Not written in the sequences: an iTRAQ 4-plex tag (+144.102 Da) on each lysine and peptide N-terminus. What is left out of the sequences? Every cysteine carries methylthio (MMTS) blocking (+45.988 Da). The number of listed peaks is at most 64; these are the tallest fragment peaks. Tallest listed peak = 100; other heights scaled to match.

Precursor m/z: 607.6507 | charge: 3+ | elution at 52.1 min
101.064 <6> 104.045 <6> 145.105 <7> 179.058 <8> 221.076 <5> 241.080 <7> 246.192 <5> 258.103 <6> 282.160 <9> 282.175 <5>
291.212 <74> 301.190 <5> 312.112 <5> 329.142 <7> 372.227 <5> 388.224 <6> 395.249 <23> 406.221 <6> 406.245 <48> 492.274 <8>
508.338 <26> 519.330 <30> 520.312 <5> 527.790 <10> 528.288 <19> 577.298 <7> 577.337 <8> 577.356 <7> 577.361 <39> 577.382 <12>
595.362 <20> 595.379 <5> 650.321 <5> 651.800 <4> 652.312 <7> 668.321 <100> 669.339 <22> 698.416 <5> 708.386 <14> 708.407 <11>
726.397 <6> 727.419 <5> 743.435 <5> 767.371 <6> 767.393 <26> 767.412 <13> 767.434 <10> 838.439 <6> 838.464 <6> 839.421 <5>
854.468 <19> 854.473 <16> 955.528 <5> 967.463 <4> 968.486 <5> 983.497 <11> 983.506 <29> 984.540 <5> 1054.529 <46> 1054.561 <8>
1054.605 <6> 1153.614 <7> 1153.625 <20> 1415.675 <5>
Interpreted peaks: 291.212: y1 +K; 406.245: y2 +D; 519.330: y3 +I; 668.321: y4 +C; 767.393: y5 +V; 838.439: y6 +A; 967.463: y7 +E; 395.249: b2 +HL; 508.338: b3 +L; 595.362: b4 +S; 726.397: b5 +M; 854.468: b6 +Q; 983.506: b7 +E; 1054.561: b8 +A; 1153.614: b9 +V; 651.800: b10++ +C; 1415.675: b11 +I; 388.224: y2-H2O; 650.321: y4-H2O; 577.356: b4-H2O; 708.407: b5-H2O; 698.416: a5; 329.142: int QEA
Suggested sequence: HLLSMQEAVCIDK
Posterior probability: 0.99
Modifications: only the fixed ones
Molecular formula: C72[13C]6H133N19[15N]2O22S3
Calculated mass: 1819.9238 Da
Matched intensity: 54%
Cleavages seen: 11 of 12
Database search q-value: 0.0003

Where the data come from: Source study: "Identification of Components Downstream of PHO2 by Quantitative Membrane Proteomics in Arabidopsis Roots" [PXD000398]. The material is from Arabidopsis thaliana. Protease: trypsin. Instrument for these spectra: TripleTOF 5600.